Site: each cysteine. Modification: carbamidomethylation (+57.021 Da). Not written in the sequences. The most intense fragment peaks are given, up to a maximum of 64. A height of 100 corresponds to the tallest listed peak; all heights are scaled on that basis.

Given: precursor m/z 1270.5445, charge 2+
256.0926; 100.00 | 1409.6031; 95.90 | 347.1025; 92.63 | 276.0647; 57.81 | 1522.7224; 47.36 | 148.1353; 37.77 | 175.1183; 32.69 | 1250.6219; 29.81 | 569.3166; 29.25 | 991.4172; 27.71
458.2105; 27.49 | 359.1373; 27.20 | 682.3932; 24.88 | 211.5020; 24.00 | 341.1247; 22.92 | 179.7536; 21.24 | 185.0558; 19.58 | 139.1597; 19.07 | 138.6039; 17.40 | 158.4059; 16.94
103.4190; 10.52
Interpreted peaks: 175.1183 (y1 +R) | 569.3166 (y5) | 682.3932 (y6 +L) | 1409.6031 (y11) | 1522.7224 (y12 +L) | 276.0647 (b2 +DC) | 347.1025 (b3 +A) | 341.1247 (PTC-H2O internal) | 359.1373 (PTC internal)
Sequence: DCAVDPTCVLCMECFLGSIHR
Estimated confidence: 90%
Modified residues: only the fixed ones
Molecular formula: C104H166N30O34S5
Share of listed intensity explained: 55%
Backbone bonds with an ion: 7 of 20
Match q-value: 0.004
Residues whose order the peaks leave open: D1-C2, V4-V9, C11-F15, G17-H20

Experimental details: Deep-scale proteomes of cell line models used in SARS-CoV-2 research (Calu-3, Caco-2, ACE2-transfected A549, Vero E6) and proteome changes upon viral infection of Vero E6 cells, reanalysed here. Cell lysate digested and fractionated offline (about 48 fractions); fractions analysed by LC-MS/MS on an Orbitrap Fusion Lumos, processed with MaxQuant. For digestion, trypsin was used. Instrument of acquisition: Orbitrap Fusion Lumos.